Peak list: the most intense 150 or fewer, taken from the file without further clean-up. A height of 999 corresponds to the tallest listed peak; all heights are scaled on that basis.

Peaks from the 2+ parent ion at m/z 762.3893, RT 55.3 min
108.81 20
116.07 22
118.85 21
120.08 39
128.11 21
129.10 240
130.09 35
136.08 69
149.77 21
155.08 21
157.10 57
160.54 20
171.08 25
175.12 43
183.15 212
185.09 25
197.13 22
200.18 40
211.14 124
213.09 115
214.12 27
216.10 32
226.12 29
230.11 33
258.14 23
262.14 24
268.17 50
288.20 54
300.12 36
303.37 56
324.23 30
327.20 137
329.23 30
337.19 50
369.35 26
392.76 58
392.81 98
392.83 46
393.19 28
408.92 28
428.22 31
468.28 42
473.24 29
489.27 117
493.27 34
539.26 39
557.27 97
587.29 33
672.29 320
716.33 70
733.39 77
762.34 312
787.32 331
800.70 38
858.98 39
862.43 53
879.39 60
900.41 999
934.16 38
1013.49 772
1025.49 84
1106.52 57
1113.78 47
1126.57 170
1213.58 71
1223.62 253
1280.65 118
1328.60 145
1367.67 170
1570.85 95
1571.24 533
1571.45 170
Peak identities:
m/z 129.10: a(2)
m/z 155.08: internal-GP
m/z 157.10: b(2)
m/z 175.12: y(1)
m/z 183.15: internal-PI-CO
m/z 211.14: internal-PI
m/z 226.12: b(3)-H2O
m/z 268.17: internal-GPI
m/z 324.23: internal-PII
m/z 428.22: y(4)
m/z 493.27: b(6)-H2O
m/z 539.26: y(5)-H2O
m/z 557.27: y(5)
m/z 672.29: y(6)
m/z 787.32: y(7)
m/z 900.41: y(8)
m/z 1013.49: y(9)
m/z 1126.57: y(10)
m/z 1223.62: y(11)
m/z 1280.65: y(12)
m/z 1367.67: y(13)
Peptide call: GVSGPIILDDEVN[Ammonia-loss]GR 70%; else something unlisted 30%
Precursor neutral mass: 1522.764 Da

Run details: The sample was obtained from Schistosoma mansoni. Recorded for this sample: material: esophageal fragment of adult worm; time: adult, 45 days after mouse infection. The digest was prepared with trypsin. Tandem mass spectra were obtained on Q Exactive HF.